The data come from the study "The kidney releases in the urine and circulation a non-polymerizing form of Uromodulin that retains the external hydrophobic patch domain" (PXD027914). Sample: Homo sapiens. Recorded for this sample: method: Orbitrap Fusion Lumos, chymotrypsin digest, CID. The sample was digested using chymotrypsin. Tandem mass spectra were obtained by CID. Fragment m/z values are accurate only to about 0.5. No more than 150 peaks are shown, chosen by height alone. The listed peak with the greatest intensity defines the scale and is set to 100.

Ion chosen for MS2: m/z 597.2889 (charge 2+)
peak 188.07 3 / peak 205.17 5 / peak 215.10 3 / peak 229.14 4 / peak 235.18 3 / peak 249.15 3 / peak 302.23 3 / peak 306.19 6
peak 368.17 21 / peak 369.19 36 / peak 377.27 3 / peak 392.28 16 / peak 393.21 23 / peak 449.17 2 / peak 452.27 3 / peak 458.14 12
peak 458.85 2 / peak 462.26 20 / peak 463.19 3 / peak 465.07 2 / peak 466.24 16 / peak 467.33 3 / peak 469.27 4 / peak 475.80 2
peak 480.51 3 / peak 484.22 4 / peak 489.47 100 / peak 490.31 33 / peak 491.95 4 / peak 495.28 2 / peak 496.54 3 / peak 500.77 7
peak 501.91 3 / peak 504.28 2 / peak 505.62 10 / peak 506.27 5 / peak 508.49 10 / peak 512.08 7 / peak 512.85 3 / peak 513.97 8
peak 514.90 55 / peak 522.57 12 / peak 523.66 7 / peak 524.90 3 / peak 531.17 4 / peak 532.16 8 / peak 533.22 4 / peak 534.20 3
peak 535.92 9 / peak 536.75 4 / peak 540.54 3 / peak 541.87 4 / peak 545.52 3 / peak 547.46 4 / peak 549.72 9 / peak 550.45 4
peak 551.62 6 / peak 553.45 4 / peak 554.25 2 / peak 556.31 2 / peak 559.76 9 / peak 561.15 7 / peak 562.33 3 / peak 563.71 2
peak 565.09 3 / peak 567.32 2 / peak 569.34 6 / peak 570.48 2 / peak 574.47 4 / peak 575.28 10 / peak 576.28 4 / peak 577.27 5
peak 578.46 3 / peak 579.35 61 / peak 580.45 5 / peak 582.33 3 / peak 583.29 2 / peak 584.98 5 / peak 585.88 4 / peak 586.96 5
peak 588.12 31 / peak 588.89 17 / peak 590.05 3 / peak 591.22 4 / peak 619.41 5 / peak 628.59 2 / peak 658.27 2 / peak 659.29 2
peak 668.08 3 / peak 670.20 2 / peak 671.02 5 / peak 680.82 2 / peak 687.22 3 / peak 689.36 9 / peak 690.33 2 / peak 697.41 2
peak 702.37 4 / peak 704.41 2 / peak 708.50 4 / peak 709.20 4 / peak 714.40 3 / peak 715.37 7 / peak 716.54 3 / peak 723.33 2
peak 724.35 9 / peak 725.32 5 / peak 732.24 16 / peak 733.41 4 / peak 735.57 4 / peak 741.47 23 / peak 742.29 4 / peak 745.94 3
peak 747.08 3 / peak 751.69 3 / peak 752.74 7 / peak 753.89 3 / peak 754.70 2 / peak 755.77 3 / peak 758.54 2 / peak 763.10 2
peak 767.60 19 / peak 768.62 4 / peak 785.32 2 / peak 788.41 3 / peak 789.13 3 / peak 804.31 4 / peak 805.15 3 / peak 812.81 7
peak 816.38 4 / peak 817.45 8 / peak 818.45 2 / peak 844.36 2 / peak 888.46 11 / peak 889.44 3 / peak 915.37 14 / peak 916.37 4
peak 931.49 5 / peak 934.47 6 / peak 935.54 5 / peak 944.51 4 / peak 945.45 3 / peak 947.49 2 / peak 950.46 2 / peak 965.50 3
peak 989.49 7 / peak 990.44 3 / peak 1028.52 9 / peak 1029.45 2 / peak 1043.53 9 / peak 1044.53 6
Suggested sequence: DFNQNIRTW (confidence 0.98)
Mods: none
Chemical formula: C53H76N16O16
Precursor mass error: +0.6 ppm
Share of listed intensity explained: 15%
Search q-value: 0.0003
Taxon: Homo sapiens
Neutral mass: 1192.563 Da
Cleavage: one end was not made by the enzyme
Peak assignments: 205.17 y(1)+, 306.19 y(2)+, 462.26 y(3)+, 463.19 y(3)+ M+1, 466.24 y(7)++, 575.28 y(4)+, 576.28 y(4)+ M+1, 588.12 p-H2O++, 689.36 y(5)+, 690.33 y(5)+ M+1, 732.24 b(6)+, 733.41 b(6)+ M+1, 817.45 y(6)+, 818.45 y(6)+ M+1, 888.46 b(7)+, 889.44 b(7)+ M+1, 931.49 y(7)+, 989.49 b(8)+, 990.44 b(8)+ M+1